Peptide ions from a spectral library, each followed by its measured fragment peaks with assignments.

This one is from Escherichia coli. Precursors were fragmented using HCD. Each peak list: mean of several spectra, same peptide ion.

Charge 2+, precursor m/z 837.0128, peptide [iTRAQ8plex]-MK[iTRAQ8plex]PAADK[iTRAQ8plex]
1532.922[5]
1530.919[7]
1512.905[6]
1454.844[9]
1368.821[54]
1367.818[7]
1240.729[7]
1237.790[6]
1222.712[19] b6
1150.635[16]
1148.622[5]
1019.592[5]
1004.528[6]
933.574[8]
918.508[9]
868.555[46] b2
840.562[13] a2
805.477[60] y5
787.465[9] y5-H2O
727.924[27]
727.416[7]
726.916[6]
726.421[5]
725.914[5]
650.372[15]
637.386[7] y3
619.392[7] y6(2+)
611.859[13] b6(2+)
587.290[6]
566.348[8] y2
564.349[7]
547.326[5]
461.303[6]
453.278[5]
451.319[55] y1
436.254[41] b1
435.270[8]
408.259[12] a1
388.287[13]
355.164[10] internal PAAD
305.212[43] tag ion
223.203[20]
221.196[17]
219.195[63]
205.192[34]
203.185[28]
201.185[100]
188.112[6]
187.127[5]
165.119[7]
163.112[15]
161.112[11]
159.105[8]
157.098[8]
149.118[23]
147.110[32]
145.111[18]
145.102[38]
143.111[11]
143.102[31]
141.104[17]
141.094[15]
139.088[23]
110.073[8]
Reliability: 0.99

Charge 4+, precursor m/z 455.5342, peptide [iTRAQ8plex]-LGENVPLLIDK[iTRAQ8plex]
817.472[36] b5
792.501[7]
718.403[76] b4
679.428[17] y3
604.361[22] b3
566.345[66] y2
475.316[27] b2
451.316[66] y1
418.296[56] b1
324.229[21] internal PLL
323.222[16]
322.138[33]
305.211[31] tag ion
301.115[7] internal GEN
255.087[10]
253.081[9]
226.084[6]
223.202[13]
221.195[10]
219.194[48]
211.145[73]
205.191[23]
203.184[17]
201.184[63]
199.182[18]
187.072[19]
186.125[15]
183.150[64]
166.103[78]
165.119[13]
163.111[7]
163.099[34]
162.096[18]
160.088[16]
159.092[16]
158.082[10]
157.098[10]
153.109[100]
149.117[10]
147.109[21]
145.111[10]
145.101[20]
143.102[24]
141.103[13]
141.093[10]
139.088[9]
136.076[6]
130.066[15]
104.053[6]
102.056[22] imm(E)
101.072[6]
Reliability: 0.99